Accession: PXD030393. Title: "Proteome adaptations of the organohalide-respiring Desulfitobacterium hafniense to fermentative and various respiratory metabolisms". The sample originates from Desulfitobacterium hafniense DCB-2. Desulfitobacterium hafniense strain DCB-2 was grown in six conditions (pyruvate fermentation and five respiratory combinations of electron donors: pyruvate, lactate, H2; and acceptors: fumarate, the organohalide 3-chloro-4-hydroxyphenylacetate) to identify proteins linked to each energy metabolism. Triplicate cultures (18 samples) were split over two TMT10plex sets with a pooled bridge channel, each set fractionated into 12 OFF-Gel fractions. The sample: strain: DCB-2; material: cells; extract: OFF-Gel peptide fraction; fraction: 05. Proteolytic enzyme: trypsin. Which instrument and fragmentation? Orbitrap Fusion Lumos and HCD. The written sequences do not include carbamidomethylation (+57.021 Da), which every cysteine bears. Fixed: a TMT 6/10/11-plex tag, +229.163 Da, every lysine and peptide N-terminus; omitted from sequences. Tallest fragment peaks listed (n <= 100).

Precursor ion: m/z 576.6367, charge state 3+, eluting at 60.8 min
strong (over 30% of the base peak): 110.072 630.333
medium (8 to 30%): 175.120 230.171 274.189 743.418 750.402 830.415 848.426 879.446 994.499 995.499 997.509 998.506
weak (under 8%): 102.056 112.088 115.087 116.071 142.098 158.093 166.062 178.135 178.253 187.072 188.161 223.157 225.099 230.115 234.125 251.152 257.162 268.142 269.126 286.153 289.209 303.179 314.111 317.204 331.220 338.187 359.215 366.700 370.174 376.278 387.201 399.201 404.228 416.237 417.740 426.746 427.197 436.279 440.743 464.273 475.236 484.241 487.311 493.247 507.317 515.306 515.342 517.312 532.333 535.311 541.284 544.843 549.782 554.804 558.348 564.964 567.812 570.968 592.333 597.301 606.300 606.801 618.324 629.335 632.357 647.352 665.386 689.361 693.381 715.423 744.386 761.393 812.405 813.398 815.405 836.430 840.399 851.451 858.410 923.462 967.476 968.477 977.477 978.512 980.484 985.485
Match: unassigned
Measured neutral mass: 1726.888 Da